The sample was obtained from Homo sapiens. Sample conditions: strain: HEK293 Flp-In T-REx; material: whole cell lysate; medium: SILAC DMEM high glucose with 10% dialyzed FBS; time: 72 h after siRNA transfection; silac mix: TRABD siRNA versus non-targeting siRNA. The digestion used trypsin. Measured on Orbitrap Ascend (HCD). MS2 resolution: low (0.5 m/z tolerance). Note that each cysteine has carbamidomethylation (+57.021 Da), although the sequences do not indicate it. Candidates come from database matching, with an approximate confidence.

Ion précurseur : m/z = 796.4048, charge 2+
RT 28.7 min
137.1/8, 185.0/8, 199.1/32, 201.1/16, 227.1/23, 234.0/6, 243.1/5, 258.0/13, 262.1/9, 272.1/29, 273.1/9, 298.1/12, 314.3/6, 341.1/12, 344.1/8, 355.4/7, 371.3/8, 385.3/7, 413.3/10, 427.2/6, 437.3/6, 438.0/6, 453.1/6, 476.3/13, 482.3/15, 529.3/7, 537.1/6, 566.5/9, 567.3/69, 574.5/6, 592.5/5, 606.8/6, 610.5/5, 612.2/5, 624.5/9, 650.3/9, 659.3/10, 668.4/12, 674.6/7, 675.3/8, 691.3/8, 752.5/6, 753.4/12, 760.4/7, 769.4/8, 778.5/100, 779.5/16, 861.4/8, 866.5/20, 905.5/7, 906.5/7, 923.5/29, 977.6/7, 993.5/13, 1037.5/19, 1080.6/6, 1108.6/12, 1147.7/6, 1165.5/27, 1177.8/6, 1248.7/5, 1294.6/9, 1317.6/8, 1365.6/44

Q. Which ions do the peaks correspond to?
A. 341.1: y3 | 567.3: y5 | 668.4: y6 | 769.4: y7 | 866.5: y8 | 923.5: y9 | 1037.5: y10 | 1108.6: y11 | 1165.5: y12 | 1294.6: y13 | 1365.6: y14 | 227.1: b2 | 298.1: b3 | 427.2: b4 | 137.1: y1-H2O | 650.3: y6-H2O | 752.5: y7-NH3 | 905.5: y9-H2O | 1147.7: y12-H2O | 537.1: b6-H2O | 199.1: a2

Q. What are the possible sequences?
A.
1) IIAEGANGPTTPEADK[Label:13C(6)15N(2)]: 0.99

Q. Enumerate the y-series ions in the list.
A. y3, y5, y6, y7, y8, y9, y10, y11, y12, y13 and y14.